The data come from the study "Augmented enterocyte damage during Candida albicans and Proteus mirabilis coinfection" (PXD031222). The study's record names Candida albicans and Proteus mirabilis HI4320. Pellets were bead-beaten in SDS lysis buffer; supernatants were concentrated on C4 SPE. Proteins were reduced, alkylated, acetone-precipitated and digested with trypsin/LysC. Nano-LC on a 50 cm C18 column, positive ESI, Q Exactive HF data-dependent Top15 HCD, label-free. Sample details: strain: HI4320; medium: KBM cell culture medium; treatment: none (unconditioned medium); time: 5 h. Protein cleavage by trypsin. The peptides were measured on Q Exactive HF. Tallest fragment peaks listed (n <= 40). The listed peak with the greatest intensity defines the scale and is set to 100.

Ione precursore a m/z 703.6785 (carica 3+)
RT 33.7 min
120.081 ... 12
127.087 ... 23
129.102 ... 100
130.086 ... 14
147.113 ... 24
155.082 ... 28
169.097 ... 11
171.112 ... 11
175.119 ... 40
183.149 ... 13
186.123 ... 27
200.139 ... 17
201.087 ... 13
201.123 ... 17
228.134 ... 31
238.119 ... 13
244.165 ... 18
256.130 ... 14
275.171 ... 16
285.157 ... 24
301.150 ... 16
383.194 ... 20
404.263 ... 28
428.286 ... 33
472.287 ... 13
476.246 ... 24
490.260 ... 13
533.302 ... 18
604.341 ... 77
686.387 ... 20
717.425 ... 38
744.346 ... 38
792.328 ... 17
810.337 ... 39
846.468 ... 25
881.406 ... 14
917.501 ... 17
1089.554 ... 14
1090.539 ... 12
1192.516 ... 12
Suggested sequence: (+26.02)-AGTADSHGSPLGDAEIAETRK (0.90)
Modifications: an acetaldehyde adduct on the N-terminus
Calculated mass: 2108.0134 Da
Mass error: +0.1 ppm
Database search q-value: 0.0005
Protein match: Transketolase (tktA, B4EUH6)
Species: Proteus mirabilis
Precursor neutral mass: 2108.014 Da
Residues whose order the peaks leave open: A1-G2, A4-S9, P10-L11, G12-D13, T19-R20
Annotated peaks: a2 at 127.087, y1-H2O at 129.102, y1-NH3 at 130.086, y1 at 147.113, b2 at 155.082, internal LG at 171.112, internal AE at 201.087, a3 at 228.134, b3-H2O at 238.119, b3 at 256.130, internal PLGD at 383.194, y3 at 404.263, y4 at 533.302, y5 at 604.341, y6 at 717.425, b16-H2O++ at 744.346, b9-H2O at 792.328, b9 at 810.337, y7 at 846.468, y8 at 917.501, y10 at 1089.554, b13 at 1192.516